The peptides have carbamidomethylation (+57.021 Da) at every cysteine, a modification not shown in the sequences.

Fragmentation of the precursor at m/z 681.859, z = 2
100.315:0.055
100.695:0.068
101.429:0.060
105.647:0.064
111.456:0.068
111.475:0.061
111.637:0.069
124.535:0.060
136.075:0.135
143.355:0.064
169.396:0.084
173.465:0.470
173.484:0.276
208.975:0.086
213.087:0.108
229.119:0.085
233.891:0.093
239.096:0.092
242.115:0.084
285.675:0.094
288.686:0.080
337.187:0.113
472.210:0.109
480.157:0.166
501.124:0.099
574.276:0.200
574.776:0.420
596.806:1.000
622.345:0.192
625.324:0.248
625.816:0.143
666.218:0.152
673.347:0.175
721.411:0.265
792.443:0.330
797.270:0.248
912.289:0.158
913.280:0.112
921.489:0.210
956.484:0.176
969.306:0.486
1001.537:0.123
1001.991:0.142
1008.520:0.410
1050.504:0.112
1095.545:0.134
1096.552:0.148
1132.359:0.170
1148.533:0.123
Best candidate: LGPSSEAVSSLSTK
Probability: 0.99
Molecular formula: C57H99N15O23
Calculated monoisotopic mass: 1361.7038 Da
Bonds covered: 8 of 13
Protein match: Uncharacterized protein (SJAG_00389, B6JVH9)
Residues: 256-269
Species: Schizosaccharomyces japonicus
Neutral mass: 1361.703 Da
Residues the ladder does not order: S9-K14
What each peak is: 242.115: internal-GPS; 337.187: b4-H2O; 596.806: y12^2; 622.345: y6; 625.324: y13^2; 673.347: parent-NH3^2; 721.411: y7; 792.443: y8; 921.489: y9; 1008.520: y10; 1095.545: y11; 1096.552: y11+i

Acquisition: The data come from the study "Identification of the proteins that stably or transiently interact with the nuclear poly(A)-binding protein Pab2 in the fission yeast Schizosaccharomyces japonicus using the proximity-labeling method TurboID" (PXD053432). Sample: Schizosaccharomyces japonicus. Experimental condition: material: vegetative cells; genotype: Pab2-TurboID fusion; treatment: bait: Pab2-TurboID proximity labeling; extract: streptavidin enrichment of biotinylated proteins. Peptides were produced with trypsin as the protease. The spectra come from Orbitrap Fusion, and fragmentation was by HCD.